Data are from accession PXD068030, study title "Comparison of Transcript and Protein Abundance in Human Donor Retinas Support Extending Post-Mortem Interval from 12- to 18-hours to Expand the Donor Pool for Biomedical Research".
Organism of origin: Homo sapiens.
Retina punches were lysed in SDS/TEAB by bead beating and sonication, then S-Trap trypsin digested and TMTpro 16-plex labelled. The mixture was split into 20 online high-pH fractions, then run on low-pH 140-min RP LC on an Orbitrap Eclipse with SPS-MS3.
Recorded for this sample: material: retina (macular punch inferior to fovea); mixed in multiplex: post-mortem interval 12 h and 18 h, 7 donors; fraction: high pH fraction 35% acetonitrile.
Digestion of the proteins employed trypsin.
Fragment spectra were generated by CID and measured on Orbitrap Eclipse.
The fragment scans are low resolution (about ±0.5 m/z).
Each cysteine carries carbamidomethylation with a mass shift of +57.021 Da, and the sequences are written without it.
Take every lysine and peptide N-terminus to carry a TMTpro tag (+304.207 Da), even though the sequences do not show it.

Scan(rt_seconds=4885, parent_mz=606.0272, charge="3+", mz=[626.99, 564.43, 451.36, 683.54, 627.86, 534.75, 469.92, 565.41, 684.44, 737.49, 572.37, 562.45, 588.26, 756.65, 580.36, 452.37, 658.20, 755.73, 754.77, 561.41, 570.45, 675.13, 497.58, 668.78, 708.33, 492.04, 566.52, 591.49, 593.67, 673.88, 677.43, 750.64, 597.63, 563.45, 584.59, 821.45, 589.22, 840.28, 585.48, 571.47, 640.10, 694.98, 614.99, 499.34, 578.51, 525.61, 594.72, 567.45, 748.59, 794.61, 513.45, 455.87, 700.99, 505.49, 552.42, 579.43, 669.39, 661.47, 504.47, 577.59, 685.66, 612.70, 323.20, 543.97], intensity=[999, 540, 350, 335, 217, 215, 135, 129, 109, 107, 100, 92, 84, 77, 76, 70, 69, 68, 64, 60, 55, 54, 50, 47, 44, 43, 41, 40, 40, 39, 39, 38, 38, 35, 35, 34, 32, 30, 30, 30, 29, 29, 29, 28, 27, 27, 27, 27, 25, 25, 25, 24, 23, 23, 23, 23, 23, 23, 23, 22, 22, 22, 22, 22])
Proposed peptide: MFQNISNIIK - highly likely, 90%
Modifications: only the fixed ones
Chemical formula: C70[13C]14H140N16[15N]4O21S
Precursor mass error: +1.3 ppm
Matched intensity: 49%
From protein: G-protein coupled receptor-associated sorting protein 2 (GPRASP2, Q96D09)
Protein positions: 783-792
Order not fixed by the main ion series: M1-I5, S6-N7
Fragment matches: {"b8(2+)": 626.99, "y2": 564.43, "y1": 451.36, "b9(2+)": 683.54, "b5(2+)": 469.92, "y2 M+1": 565.41, "y1 M+1": 452.37, "y3": 677.43}